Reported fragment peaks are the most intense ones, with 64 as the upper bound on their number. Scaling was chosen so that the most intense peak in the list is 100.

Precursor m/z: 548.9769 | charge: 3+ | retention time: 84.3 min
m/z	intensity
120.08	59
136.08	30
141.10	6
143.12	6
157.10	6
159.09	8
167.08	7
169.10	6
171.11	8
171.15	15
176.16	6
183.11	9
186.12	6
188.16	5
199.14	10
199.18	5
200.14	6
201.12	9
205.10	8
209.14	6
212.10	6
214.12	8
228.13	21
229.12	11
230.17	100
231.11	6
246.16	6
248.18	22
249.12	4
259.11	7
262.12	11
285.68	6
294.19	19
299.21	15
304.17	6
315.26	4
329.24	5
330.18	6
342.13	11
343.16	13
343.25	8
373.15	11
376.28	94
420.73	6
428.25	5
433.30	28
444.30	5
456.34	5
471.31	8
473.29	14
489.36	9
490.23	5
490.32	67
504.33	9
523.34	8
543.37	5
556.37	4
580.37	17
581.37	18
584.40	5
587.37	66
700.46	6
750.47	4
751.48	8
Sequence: LGGVEFNIDLPNK[+229.1629]
ID confidence: secure
Mods: a TMT 6/10/11-plex tag on K13; Elemental formula: C72[13C]4H122N17[15N]O22; Monoisotopic mass: 1643.9086 Da; Error: +0.2 ppm; Share of listed intensity explained: 59%; Bonds covered: 6 of 12; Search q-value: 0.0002; Species: Mus musculus; Measured neutral mass: 1643.909 Da
Explained peaks:
120.08	59	imm F
136.08	30	none
141.10	6	none
143.12	6	a2
157.10	6	GV internal
159.09	8	none
167.08	7	none
169.10	6	none
171.11	8	b2
171.15	15	none
176.16	6	none
183.11	9	none
186.12	6	none
188.16	5	none
199.14	10	none
199.18	5	none
200.14	6	a3
201.12	9	VE-CO internal
205.10	8	none
209.14	6	none
212.10	6	PN internal
214.12	8	GGV internal
228.13	21	b3
229.12	11	VE internal
230.17	100	whole tag
231.11	6	none
246.16	6	none
248.18	22	none
249.12	4	none
259.11	7	none
262.12	11	FN internal
285.68	6	y3-NH3 2+
294.19	19	y3 2+
299.21	15	none
304.17	6	none
315.26	4	none
329.24	5	none
330.18	6	none
342.13	11	none
343.16	13	NID internal
343.25	8	none
373.15	11	none
376.28	94	y1
420.73	6	none
428.25	5	none
433.30	28	none
444.30	5	none
456.34	5	none
471.31	8	none
473.29	14	y2-NH3
489.36	9	none
490.23	5	VEFN internal
490.32	67	y2
504.33	9	none
523.34	8	none
543.37	5	none
556.37	4	none
580.37	17	none
581.37	18	none
584.40	5	none
587.37	66	y3
700.46	6	y4
750.47	4	none
751.48	8	none

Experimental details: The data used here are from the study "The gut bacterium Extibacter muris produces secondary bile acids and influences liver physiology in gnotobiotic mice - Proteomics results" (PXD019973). This sample is of Mus musculus origin. Experimental condition: material: liver. enzyme=trypsin. These spectra were measured on Q Exactive HF.